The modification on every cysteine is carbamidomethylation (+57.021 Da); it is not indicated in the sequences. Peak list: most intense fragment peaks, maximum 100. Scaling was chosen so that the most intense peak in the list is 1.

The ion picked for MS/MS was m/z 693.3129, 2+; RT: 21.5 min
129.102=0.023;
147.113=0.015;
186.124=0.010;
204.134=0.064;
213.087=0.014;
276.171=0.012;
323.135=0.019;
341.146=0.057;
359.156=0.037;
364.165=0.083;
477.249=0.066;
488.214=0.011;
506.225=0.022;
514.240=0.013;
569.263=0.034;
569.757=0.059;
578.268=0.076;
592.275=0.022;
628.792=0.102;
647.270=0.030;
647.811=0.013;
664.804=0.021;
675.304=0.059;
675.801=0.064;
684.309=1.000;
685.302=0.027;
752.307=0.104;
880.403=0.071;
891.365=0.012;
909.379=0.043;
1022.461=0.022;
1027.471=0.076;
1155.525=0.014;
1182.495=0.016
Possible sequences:
1) ETQFKCDICGK, 0.99
Modifications: only the fixed ones | Monoisotopic mass: 1384.6115 Da | Precursor mass error: -0.2 ppm | Order not shown by the fragments: none
Explained peaks: 129.102 = y1-H2O; 147.113 = y1; 186.124 = y2-H2O; 204.134 = y2; 213.087 = b2-H2O; 276.171 = int FK; 341.146 = b3-H2O; 359.156 = b3; 364.165 = y3; 477.249 = y4; 488.214 = b4-H2O; 506.225 = b4; 514.240 = y8++; 569.263 = y9-H2O++; 569.757 = y9-NH3++; 578.268 = y9++; 592.275 = y5; 628.792 = y10++; 684.309 = precursor-H2O++; 752.307 = y6; 880.403 = y7; 891.365 = b7-H2O; 909.379 = b7; 1022.461 = b8; 1027.471 = y8; 1155.525 = y9; 1182.495 = b9

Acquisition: Pools of synthetic human tryptic peptides analysed by 1 h LC-MS/MS on an Orbitrap Fusion ETD with multiple fragmentation schemes (three HCD scans, or two ion trap plus two HCD scans). Experimental condition: run type: standard. Peptides were fragmented with HCD. Origin: chemical peptide synthesis.